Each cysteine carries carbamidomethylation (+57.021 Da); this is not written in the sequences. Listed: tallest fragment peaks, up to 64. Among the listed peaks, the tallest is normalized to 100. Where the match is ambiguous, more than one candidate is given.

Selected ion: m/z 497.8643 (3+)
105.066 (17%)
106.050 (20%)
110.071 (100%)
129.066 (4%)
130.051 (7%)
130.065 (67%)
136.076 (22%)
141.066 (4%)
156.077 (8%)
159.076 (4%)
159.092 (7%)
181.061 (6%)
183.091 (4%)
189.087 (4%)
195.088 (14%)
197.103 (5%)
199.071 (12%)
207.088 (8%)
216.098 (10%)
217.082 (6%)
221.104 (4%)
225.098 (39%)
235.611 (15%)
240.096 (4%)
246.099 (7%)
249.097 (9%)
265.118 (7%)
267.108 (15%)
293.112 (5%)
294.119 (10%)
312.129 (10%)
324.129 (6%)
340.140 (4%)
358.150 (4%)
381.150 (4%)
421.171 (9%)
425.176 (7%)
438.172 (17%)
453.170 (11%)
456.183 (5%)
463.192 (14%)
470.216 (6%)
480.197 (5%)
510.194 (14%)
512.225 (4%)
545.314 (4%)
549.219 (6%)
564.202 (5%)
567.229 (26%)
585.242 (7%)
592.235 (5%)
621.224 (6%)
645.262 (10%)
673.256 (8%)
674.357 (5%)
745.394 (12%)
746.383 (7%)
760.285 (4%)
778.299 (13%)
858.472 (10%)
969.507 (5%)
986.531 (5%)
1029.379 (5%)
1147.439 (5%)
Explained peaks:
y1	106.050
imm. H	110.071
imm. Y	136.076
imm. W	159.092
int(SE-28)	189.087
int(HG)	195.088
a2	197.103
int(SE-18)	199.071
b2-18	207.088
int(SE)	217.082
b2	225.098
int(EH-18)	249.097
int(EH)	267.108
b3-18	294.119
b3	312.129
int(EHG)	324.129
int(HGY)	358.150
int(GEEH)	453.170
y4	463.192
b4-18	480.197
b5-18	567.229
b5	585.242
y5	592.235
y7-18	760.285
y7	778.299
b9	1029.379
Sequence: HSSWSEGEEHGYS [firm]
PTMs: none; Molecular formula: C63H82N18O25; Calculated mass: 1490.5699 Da; Share of listed intensity explained: 54%; From protein: Filaggrin-2 (FLG2, Q5D862); Measured neutral mass: 1490.571 Da; Peptide ends: one end was not made by the enzyme; Order not fixed by the main ion series: H1-S2, W4-S5, G7-E8, H10-Y12

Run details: The sample under study is from Homo sapiens. Acetonitrile protein precipitation, DTT/iodoacetamide, two-step trypsin digestion, C18 ZipTip desalting, MassPREP digest standard spike; nanoLC M-Class HSS T3 C18 180 min gradient, Q Exactive Plus, positive DDA top10; pooled libraries in split m/z ranges. The sample: material: eccrine sweat; clinical group: healthy. The digesting enzyme was trypsin. Instrument for these spectra: Q Exactive Plus. Processing: isotope clusters collapsed and converted to charge 1; other peaks left as measured.